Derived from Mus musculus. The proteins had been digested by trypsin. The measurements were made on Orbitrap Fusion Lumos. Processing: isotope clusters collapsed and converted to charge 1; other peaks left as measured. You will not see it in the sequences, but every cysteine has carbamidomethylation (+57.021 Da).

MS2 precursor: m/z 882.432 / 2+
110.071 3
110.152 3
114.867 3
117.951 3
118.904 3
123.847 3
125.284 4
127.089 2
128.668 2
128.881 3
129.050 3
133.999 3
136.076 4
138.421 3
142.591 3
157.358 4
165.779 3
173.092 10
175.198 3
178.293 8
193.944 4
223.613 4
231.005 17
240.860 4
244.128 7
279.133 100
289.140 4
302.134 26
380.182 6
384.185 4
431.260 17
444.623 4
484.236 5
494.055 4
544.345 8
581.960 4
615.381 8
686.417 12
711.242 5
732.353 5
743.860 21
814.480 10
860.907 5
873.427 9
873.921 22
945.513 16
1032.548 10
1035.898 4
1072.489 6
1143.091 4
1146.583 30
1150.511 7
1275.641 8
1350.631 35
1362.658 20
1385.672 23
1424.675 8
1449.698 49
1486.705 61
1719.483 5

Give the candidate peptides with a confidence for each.
VGSASSENSMQAALGNLK, 99%

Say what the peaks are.
244.13 -> b3, 384.19 -> b5-H2O, 431.26 -> y4, 544.35 -> y5, 615.38 -> y6, 686.42 -> y7, 814.48 -> y8, 873.43 -> p-H2O^2, 873.92 -> p-NH3^2, 945.51 -> y9, 1032.55 -> y10, 1146.58 -> y11, 1275.64 -> y12, 1362.66 -> y13, 1449.70 -> y14

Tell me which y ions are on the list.
y4, y5, y6, y7, y8, y9, y10, y11, y12, y13 and y14.

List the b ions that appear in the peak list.
b3.

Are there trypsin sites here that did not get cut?
No, none.